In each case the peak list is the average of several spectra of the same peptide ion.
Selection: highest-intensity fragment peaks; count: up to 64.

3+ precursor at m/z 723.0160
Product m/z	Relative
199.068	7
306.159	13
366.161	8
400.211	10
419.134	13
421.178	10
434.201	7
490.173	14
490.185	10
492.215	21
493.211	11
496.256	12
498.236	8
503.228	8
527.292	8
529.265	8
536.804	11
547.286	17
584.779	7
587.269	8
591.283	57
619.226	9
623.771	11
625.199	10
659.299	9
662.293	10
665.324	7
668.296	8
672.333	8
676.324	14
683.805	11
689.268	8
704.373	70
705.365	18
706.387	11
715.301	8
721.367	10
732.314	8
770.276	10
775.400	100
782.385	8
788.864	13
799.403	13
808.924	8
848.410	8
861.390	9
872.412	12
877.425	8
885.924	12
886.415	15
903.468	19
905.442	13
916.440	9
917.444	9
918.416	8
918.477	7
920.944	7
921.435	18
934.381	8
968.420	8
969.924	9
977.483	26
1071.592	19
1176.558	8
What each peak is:
306.159  y2 +MR
421.178  y3 +D
492.215  y4 +A
591.283  y5 +V
704.373  y6 +L
903.468  y8 +QA
1176.558  y11 +SDA
547.286  b5
676.324  b6 +E
775.400  b7 +V
529.265  b5-H2O
659.299  b6-NH3
886.415  b8-H2O
419.134  internal-ESSD
434.201  internal-FNTA
493.211  y4 isotope
705.365  y6 isotope
Ranking:
1. LFNTAEVESSDAQALVADMR | secure
Chemical formula: C91H147N25O34S | Matched intensity: 46% | Backbone bonds with an ion: 10 of 19 | Residues whose order the peaks leave open: L1-A5, E8-S9, S10-A12, Q13-A14, M19-R20

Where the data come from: The analysed material came from Zea mays. Peptide fragmentation: CID.